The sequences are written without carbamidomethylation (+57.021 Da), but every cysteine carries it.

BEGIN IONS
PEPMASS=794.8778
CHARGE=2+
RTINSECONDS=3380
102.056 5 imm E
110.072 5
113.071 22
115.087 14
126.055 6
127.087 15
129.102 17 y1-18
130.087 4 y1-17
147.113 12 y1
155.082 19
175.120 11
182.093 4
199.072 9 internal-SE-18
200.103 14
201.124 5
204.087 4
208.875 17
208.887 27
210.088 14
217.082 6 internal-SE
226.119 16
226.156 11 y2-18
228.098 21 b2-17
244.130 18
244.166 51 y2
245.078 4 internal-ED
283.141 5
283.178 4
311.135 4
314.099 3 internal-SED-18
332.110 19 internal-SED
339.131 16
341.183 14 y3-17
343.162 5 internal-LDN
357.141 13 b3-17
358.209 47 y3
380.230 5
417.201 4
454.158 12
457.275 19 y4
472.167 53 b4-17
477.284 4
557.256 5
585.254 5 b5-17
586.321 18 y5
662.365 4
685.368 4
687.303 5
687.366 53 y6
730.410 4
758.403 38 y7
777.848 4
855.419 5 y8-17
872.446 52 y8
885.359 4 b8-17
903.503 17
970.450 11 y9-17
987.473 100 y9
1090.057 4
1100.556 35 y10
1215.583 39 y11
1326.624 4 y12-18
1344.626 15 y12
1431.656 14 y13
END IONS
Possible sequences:
1) R[Deamidated]SEDLDNATEVNPK (confident, 99%)
Modified residues: citrullination on R1
Theoretical neutral mass: 1587.7376 Da
Mass error: +2.1 ppm
Explained intensity: 69%
Protein match: Sciellin (SCEL, O95171)

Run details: The specimen is from Homo sapiens. Sample conditions: material: stimulated saliva; extract: LysC and trypsin digest; method: nano-LC C18 reversed phase, Q Exactive HF, top12 DDA HCD. Enzymatic digestion was performed using trypsin. MS/MS fragmentation: HCD.